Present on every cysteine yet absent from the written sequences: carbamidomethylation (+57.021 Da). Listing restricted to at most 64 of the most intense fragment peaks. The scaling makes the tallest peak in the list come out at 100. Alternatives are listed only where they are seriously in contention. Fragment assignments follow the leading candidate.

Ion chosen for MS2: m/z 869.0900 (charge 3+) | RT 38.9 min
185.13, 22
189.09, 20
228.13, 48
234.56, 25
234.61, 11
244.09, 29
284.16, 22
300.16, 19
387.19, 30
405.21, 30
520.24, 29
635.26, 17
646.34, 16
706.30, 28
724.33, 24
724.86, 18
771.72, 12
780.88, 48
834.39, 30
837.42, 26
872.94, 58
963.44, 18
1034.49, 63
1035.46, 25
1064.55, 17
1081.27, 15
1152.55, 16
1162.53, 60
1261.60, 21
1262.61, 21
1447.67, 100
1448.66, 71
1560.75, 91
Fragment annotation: y3 +TER = 405.21, y4 +D = 520.24, y5 +D = 635.26, y6 +A = 706.30, y7 +K = 834.39, y8 +E = 963.44, y9 +A = 1034.49, y10 +Q = 1162.53, y11 +V = 1261.60, y13 +GE = 1447.67, y13^2 = 724.33, y14 +L = 1560.75, y14^2 = 780.88, y15^2 +I = 837.42, y16^2 +A = 872.94, y21^2 = 1152.55, b2 +ST = 189.09, b3-18 = 284.16, internal IA = 185.13, internal VQ = 228.13, internal DIA = 300.16, internal SDIA = 387.19, y11 13C = 1262.61
Rank 1: STIN(deam)ESDIAILGEVQAEKADDTER (prob. 0.95)
Modifications: deamidation on N4
Calculated monoisotopic mass: 2604.2402 Da
Backbone bonds with an ion: 15 of 23

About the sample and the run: Derived from Homo sapiens. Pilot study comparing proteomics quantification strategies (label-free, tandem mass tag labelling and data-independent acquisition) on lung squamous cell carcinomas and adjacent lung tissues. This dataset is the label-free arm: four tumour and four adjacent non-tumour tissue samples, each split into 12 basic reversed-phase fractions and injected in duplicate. Sample details: material: lung tissue; clinical group: adjacent non-tumor lung; method: label-free LC-MS/MS, Q Exactive, basic reversed-phase fractionation; fraction: bRPLC fraction 05. Protein digestion was performed with trypsin. The spectra were recorded with HCD fragmentation.